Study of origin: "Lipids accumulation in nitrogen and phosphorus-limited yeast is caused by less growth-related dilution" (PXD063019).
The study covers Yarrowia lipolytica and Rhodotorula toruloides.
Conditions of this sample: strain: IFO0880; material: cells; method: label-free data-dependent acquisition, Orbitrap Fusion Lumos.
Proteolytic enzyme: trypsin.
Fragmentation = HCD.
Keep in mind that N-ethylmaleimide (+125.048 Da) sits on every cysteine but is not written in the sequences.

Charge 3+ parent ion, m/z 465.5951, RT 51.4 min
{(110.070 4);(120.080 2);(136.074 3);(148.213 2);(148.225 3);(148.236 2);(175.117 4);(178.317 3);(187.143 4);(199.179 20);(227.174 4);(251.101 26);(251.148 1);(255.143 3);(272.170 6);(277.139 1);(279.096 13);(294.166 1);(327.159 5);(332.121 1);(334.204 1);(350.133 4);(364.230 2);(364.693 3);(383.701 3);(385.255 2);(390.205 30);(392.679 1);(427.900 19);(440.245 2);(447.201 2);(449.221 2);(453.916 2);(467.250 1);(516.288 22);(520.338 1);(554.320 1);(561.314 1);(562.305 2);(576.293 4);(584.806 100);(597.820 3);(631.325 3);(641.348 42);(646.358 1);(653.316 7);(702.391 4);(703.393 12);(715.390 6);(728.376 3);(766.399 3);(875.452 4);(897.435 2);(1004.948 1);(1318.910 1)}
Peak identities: 110.07 H immonium, 120.08 F immonium, 175.12 y(1), 199.18 a(2), 227.17 b(2), 251.15 int LH, 255.14 y(2)-NH3, 272.17 y(2), 294.17 int HR, 334.20 b(5)^2, 364.23 b(3), 364.69 y(6)^2, 385.26 y(3), 390.21 y(9)^3, 427.90 y(10)^3, 440.25 b(7)^2, 516.29 y(4), 520.34 b(4), 554.32 int LHRF, 562.31 b(9)^2, 576.29 y(9)-NH3^2, 584.81 y(9)^2, 631.33 y(5), 641.35 y(10)^2, 728.38 y(6), 875.45 y(7)
Rank 1: ILHRFPDMLPR
Match confidence: confident
Modified residues: none
Monoisotopic mass: 1393.7653 Da
Intensity explained: 70%
Precursor neutral mass: 1393.763 Da
Order not shown by the fragments: none